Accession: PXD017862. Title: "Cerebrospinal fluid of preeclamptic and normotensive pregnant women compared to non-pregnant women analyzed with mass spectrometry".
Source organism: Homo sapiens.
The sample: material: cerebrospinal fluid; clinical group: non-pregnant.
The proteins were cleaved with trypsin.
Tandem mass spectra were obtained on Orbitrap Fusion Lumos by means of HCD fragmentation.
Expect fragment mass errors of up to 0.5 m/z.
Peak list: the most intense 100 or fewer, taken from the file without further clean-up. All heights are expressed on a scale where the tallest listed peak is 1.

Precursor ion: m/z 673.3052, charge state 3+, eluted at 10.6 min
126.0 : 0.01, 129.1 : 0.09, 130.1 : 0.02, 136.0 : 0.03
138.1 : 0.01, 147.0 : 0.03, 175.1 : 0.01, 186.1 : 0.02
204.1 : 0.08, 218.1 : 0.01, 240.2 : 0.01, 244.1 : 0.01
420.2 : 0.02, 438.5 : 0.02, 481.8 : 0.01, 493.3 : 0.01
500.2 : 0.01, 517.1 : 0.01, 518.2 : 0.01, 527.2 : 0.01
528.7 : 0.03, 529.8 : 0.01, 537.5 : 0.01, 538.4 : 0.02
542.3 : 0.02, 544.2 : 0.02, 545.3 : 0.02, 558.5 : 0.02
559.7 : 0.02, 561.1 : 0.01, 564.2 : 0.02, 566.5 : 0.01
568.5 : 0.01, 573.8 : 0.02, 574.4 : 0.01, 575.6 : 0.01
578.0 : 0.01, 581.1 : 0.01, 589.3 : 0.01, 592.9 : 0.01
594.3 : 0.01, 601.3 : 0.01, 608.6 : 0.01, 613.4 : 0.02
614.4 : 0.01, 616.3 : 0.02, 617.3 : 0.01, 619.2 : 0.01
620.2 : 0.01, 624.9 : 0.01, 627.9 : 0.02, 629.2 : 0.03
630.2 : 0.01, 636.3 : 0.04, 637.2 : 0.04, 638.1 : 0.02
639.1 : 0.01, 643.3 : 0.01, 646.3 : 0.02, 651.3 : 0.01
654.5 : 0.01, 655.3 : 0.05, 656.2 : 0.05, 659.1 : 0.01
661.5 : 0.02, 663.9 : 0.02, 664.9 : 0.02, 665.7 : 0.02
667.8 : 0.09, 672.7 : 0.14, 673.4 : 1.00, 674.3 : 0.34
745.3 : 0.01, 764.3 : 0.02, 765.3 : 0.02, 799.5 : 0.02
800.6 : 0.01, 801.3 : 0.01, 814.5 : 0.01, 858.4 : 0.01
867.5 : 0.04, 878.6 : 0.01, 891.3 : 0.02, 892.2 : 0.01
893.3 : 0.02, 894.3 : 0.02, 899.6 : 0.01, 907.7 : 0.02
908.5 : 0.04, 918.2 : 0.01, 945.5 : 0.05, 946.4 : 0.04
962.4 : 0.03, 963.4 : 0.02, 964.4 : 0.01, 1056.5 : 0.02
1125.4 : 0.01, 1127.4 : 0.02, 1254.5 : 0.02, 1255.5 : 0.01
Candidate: KGVCEETSGAYEKTDTDGK
Match confidence: confident, 99%
Alternatives: nothing close
Modifications: none | Formula: C82H132N22O35S | Calculated monoisotopic mass: 2016.8946 Da | Precursor error: -0.4 ppm | Share of listed intensity explained: 22% | Cleavages seen: 13 of 18 | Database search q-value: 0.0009 | Protein match: Protein AMBP (AMBP, P02760)
Assignments:
y1-H2O: 129.1
imm Y: 136.0
y1: 147.0
b2: 186.1
y2: 204.1
y4: 420.2
b10^2: 481.8
y9^2: 528.7
y10^2: 564.2
y11^2: 592.9
b6-NH3: 629.2
b6-NH3 M+1: 630.2
y6: 636.3
b6: 646.3
y7: 764.3
y16^2: 867.5
b9: 891.3
b9 M+1: 892.2
y8: 893.3
y8 M+1: 894.3
y18^2: 945.5
b10: 962.4
b10 M+1: 963.4
y9: 1056.5
b11: 1125.4
y10: 1127.4
b12: 1254.5
b12 M+1: 1255.5